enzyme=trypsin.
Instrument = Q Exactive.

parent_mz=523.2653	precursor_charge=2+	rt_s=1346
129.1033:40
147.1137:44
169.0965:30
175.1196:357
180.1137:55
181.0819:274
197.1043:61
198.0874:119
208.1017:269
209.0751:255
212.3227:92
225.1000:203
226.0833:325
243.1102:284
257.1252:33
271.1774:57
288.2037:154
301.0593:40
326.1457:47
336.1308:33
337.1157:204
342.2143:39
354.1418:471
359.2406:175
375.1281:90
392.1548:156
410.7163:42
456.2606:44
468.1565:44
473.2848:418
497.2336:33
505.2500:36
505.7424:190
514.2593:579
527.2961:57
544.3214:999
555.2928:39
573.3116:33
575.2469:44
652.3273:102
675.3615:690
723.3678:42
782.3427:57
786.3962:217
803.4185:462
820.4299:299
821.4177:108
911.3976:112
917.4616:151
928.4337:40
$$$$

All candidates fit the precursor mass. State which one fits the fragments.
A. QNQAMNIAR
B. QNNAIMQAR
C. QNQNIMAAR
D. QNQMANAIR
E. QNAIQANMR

D, peptide QNQMANAIR.

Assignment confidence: very high, 99%
Labelled peaks:
| m/z | ion |
|---|---|
| 175.1196 | y1 |
| 225.1000 | b2-H2O |
| 226.0833 | b2-NH3 |
| 243.1102 | b2 |
| 257.1252 | internal ANA |
| 271.1774 | y2-NH3 |
| 288.2037 | y2 |
| 342.2143 | y3-NH3 |
| 354.1418 | b3-NH3 |
| 359.2406 | y3 |
| 456.2606 | y4-NH3 |
| 473.2848 | y4 |
| 514.2593 | prec-H2O^2+ |
| 527.2961 | y5-NH3 |
| 544.3214 | y5 |
| 675.3615 | y6 |
| 786.3962 | y7-NH3 |
| 803.4185 | y7 |
| 917.4616 | y8 |